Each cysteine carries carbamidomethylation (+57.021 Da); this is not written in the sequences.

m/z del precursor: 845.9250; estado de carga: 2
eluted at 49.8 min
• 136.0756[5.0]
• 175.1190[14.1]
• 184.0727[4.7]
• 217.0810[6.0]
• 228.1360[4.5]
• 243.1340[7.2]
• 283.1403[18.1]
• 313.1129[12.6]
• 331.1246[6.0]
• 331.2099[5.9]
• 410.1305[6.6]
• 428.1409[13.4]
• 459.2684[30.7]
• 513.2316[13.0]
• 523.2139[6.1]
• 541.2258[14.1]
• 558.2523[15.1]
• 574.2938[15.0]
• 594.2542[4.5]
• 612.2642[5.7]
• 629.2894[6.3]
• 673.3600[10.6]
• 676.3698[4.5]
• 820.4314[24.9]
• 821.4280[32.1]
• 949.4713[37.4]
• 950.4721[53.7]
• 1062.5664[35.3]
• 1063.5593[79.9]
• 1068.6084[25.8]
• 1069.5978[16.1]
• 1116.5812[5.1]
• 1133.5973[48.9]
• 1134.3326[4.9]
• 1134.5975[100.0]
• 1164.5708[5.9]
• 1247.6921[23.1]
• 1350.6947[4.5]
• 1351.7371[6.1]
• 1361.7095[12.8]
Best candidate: GGSENLALEFVDQGVR
Probability correct: 0.99
Matched intensity: 43% | Bonds covered: 10 of 15 | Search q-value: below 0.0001 | From protein: Oxidoreductase (RAM_04735, A0A9R0NRR9) | Protein's organism: Amycolatopsis mediterranei | Measured neutral mass: 1689.835 Da
Matched peaks:
  1133.5973 y10+
  949.4713 y8+
  1062.5664 y9+
  459.2684 y4+
  820.4314 y7+
  558.2523 b6+
  574.2938 y5+
  175.1190 y1+
  541.2258 b6-NH3+
  428.1409 b5-NH3+
  313.1129 b4-H2O+
  673.3600 y6+
  243.1340 int LE
  629.2894 b7+
  331.1246 b4+
  217.0810 int SE
  331.2099 y3+
  612.2642 b7-NH3+
  184.0727 b3-H2O+
  228.1360 int NL

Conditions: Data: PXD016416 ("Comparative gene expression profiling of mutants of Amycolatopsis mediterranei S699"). The sample was prepared from Amycolatopsis mediterranei S699. Sample conditions: material: cells. Digestion was done with trypsin. Instrument: Q Exactive.